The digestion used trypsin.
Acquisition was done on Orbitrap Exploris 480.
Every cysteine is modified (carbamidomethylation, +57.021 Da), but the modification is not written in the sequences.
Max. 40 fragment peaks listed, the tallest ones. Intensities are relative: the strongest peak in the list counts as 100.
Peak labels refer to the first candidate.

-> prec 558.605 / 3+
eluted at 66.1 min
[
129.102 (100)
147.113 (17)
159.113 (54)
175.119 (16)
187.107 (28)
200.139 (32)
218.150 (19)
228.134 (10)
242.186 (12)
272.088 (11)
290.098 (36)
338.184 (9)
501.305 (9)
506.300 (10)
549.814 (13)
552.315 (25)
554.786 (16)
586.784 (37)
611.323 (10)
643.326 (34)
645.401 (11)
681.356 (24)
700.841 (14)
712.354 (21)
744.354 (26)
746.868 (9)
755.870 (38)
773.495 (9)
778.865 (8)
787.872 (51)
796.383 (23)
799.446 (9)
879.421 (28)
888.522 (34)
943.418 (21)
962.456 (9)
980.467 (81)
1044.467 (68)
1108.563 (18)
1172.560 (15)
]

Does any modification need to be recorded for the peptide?
Yes: oxidation on M8.

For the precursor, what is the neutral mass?
The value is 1672.793 Da, the product of (m/z − 1.00728) and 3.

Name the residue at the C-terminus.
Arginine, symbol R.

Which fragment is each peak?
175.12 = y1, 338.18 = y2, 552.32 = y4, 681.36 = y5, 796.38 = y6, 943.42 = y7, 1044.47 = y8, 1172.56 = y9, 586.78 = y9++, 643.33 = y10++, 700.84 = y11++, 744.35 = y12++, 787.87 = y13++, 187.11 = b2, 879.42 = y7-CH4SO, 980.47 = y8-CH4SO, 1108.56 = y9-CH4SO, 554.79 = y9-CH4SO++, 611.32 = y10-CH4SO++, 712.35 = y12-CH4SO++, 755.87 = y13-CH4SO++, 778.87 = y13-H2O++, 159.11 = a2, 242.19 = int. LK, 272.09 = int. SSD-H2O, 290.10 = int. SSD

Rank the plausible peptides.
VSSDLKTM[Oxidation]DETLYR [0.99]